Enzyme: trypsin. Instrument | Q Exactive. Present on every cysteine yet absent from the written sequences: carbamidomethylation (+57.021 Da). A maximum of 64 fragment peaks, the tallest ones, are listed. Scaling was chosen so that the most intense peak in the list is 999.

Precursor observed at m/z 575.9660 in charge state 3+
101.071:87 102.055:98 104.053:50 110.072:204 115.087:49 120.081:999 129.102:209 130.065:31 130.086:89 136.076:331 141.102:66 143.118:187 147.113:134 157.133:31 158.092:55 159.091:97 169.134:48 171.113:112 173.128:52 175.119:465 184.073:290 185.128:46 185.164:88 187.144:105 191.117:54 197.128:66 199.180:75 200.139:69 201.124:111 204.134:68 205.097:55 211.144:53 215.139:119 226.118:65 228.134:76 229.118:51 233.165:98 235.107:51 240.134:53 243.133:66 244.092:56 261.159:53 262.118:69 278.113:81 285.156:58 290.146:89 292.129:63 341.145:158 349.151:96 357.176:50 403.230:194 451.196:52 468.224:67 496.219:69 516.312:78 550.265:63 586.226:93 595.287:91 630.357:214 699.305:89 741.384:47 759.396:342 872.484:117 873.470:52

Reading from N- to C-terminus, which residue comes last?
Arginine, written R.

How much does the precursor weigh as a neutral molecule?
1724.876 Da, the result of (m/z minus 1.00728) times 3.

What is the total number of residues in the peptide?
Residues: 16.

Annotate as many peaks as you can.
175.119 = y1 | 290.146 = y2 | 403.230 = y3 | 516.312 = y4 | 630.357 = y5 | 759.396 = y6 | 872.484 = y7 | 205.097 = b2 | 262.118 = b3 | 496.219 = b5 | 595.287 = b6 | 158.092 = y1-NH3 | 741.384 = y6-H2O | 468.224 = a5 | 143.118 = internal AV-CO | 171.113 = internal AV | 187.144 = internal TI-CO | 197.128 = internal TI-H2O | 200.139 = internal NI-CO | 201.124 = internal LD-CO | 215.139 = internal TI | 228.134 = internal NI | 229.118 = internal LD | 235.107 = internal YA | 243.133 = internal IE | 244.092 = internal EN | 278.113 = internal GGY | 292.129 = internal GYA | 349.151 = internal GGYA | 357.176 = internal IEN | 102.055 = immonium E | 120.081 = immonium F | 136.076 = immonium Y

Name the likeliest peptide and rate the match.
FGGYAVASTIENILDR
Assignment confidence: 99%
Also possible: nothing close

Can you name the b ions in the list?
b2, b3, b5 and b6.